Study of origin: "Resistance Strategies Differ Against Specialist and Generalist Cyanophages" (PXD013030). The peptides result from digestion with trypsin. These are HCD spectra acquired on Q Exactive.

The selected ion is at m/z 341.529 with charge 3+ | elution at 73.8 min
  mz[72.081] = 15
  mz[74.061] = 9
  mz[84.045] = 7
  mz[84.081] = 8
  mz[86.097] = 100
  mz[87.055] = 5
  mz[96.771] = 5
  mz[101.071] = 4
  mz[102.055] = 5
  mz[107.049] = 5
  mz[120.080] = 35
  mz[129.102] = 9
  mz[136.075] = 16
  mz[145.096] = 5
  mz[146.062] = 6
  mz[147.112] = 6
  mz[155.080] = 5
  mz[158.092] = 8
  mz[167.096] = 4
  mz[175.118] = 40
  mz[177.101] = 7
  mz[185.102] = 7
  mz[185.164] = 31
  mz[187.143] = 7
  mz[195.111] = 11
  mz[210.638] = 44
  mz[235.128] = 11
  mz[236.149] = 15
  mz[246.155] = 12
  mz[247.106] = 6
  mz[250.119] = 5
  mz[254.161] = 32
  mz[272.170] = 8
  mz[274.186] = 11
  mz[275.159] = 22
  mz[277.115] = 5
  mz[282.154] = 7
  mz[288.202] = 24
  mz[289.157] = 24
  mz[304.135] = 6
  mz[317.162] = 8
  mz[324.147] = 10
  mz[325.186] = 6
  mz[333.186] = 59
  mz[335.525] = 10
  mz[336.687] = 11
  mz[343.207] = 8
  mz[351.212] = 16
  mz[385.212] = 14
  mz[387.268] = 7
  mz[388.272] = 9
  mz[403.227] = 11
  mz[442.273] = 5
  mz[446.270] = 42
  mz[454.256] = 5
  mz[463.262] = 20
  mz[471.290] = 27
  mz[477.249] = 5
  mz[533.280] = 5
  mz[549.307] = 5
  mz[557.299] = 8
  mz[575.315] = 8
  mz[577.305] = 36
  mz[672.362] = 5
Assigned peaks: y1 +R (175.118); y2 +A (246.155); y3 +S (333.186); y3²⁺ (167.096); y4 +L (446.270); y5 +E (575.315); y6 +P (672.362); y6²⁺ (336.687); y7²⁺ +P (385.212); y8²⁺ +R (463.262); b2 +PR (254.161); b3 +P (351.212); b5 +PE (577.305); b5²⁺ (289.157); y1-NH3 (158.092); y5-H2O (557.299); y8-H2O²⁺ (454.256); b2-H2O (236.149); precursor-H2O³⁺ (335.525); int(PP) (195.111); imm E-H2O (84.045); imm L/I (86.097); imm E (102.055)
Possible identities:
1. PRPPELSAR: confident
Mods: none
Molecular formula: C44H75N15O13
Calculated monoisotopic mass: 1021.5669 Da
Backbone bonds with an ion: 8 of 8
Precursor neutral mass: 1021.565 Da
Stretches of unproven order: none